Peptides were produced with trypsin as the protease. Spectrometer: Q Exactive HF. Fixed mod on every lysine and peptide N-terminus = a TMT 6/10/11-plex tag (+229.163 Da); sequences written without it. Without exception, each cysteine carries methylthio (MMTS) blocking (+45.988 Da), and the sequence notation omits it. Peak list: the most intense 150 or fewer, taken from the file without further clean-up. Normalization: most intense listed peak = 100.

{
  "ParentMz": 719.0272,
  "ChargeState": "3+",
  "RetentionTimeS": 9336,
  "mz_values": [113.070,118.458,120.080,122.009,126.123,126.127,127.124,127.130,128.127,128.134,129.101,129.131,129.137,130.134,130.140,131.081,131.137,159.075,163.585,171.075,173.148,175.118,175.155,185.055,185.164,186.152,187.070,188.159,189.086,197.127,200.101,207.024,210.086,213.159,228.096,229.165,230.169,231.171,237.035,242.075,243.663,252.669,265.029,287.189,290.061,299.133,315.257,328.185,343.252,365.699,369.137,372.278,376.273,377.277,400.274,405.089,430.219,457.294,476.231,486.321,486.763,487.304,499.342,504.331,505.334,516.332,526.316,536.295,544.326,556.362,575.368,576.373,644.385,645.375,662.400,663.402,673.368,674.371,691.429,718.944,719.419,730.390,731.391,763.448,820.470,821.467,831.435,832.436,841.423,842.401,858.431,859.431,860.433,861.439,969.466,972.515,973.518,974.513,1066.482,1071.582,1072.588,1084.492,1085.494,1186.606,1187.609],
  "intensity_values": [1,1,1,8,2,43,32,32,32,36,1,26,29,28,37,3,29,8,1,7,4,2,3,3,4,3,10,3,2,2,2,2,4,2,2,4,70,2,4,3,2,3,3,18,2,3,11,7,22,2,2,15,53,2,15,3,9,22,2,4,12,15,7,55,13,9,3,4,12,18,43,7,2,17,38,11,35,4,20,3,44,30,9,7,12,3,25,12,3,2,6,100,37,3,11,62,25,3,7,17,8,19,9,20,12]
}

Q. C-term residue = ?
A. Residue: lysine (K).

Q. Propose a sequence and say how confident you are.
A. LNSEGELVDCGTSAQK
Posterior probability: 99%
Close rivals: nothing close

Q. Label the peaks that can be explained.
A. 126.123 tag reporter, 126.127 tag reporter, 127.124 tag reporter, 127.130 tag reporter, 128.127 tag reporter, 128.134 tag reporter, 129.131 tag reporter, 129.137 tag reporter, 130.134 tag reporter, 130.140 tag reporter, 131.081 internal-GT-CO, 131.137 tag reporter, 159.075 internal-GT, 171.075 internal-TS-H2O, 185.164 internal-LV-CO, 187.070 internal-EG, 189.086 internal-TS, 200.101 internal-AQ, 207.024 internal-CG, 213.159 internal-LV, 230.169 tag ion, 231.171 tag ion 13C, 237.035 internal-DC-CO, 252.669 y2^2, 265.029 internal-DC, 315.257 a1, 328.185 internal-LVD, 343.252 b1, 376.273 y1, 377.277 y1 13C, 457.294 b2, 476.231 y7-H2O^2, 486.321 y2-H2O, 487.304 y2-NH3, 504.331 y2, 505.334 y2 13C, 516.332 a3, 526.316 b3-H2O, 544.326 b3, 575.368 y3, 576.373 y3 13C, 644.385 y4-H2O, 645.375 y4-NH3, 662.400 y4, 663.402 y4 13C, 673.368 b4, 674.371 b4 13C, 730.390 b5, 731.391 b5 13C, 763.448 y5, 820.470 y6, 821.467 y6 13C, 831.435 a6, 832.436 a6 13C, 841.423 b6-H2O, 842.401 b6-NH3, 859.431 b6, 860.433 b6 13C, 861.439 b6 13C2, 969.466 y7, 972.515 b7, 973.518 b7 13C, 974.513 b7 13C2, 1066.482 y8-H2O, 1071.582 b8, 1072.588 b8 13C, 1084.492 y8, 1085.494 y8 13C, 1186.606 b9, 1187.609 b9 13C

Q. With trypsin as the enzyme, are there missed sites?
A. The peptide contains none.

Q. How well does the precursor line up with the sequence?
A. m/z (calc) = 719.0307; error = -4.9 ppm.

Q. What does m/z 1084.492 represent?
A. The identity of the m/z 1084.492 peak is y8: the last 8 residues (DCGTSAQK), charge 1+.